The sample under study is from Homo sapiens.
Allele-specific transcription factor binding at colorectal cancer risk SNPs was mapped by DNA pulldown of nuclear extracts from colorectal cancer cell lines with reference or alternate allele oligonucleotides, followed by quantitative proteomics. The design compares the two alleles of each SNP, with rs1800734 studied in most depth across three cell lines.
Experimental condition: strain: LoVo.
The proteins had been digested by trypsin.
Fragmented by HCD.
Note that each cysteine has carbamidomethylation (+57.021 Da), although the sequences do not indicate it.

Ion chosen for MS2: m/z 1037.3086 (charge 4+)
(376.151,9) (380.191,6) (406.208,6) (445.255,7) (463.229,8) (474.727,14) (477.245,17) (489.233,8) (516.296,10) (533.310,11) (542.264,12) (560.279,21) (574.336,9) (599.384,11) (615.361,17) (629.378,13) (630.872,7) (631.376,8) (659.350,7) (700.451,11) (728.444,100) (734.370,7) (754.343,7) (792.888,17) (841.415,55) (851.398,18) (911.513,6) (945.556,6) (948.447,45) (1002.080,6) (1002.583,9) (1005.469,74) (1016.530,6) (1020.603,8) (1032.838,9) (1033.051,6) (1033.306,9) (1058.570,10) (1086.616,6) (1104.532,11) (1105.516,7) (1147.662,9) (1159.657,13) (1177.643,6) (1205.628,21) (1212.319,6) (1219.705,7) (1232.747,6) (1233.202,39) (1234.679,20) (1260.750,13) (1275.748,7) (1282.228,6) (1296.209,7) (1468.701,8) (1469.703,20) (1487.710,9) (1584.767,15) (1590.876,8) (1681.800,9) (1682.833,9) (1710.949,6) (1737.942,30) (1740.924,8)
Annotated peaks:
542.264: y(4)
754.343: y(6) +PD
851.398: y(7) +P
948.447: y(8) +P
474.727: y(8)^2
1005.469: y(9) +G
1104.532: y(10) +V
1487.710: y(14)
1584.767: y(15) +P
792.888: y(15)^2
841.415: y(16)^2 +P
445.255: b(4)
629.378: b(6) +LA
728.444: b(7) +V
1147.662: b(12)
574.336: b(12)^2
1260.750: b(13) +I
630.872: b(13)^2
1002.080: b(20)^2
1159.657: b(23)^2 +PAF
1233.202: b(24)^2 +F
1469.703: y(14)-18
1590.876: b(32)-18^2
700.451: a(7)
1232.747: a(13)
1033.051: precursor-17^4
380.191: int. PPNA
406.208: int. PPPN
477.245: int. PPPNA
533.310: int. PPPGAI
615.361: int. PPHLAV
631.376: b(13)^2 isotope
1002.583: b(20)^2 isotope
1033.306: precursor-17^4 isotope
Ranked matches:
  LPPHLAVPPPGAIPPALHLNPAFFPPPNATVGPPPDTYMK (0.90)
Mods: none
Monoisotopic mass: 4145.1965 Da
Error: +2.1 ppm
Cleavages seen: 16 of 39
Organism: Homo sapiens
Neutral mass: 4145.205 Da
Residues the ladder does not order: L1-H4, L5-A6, P8-A12, P14-N20, P21-F23, P27-T30, P35-D36, T37-K40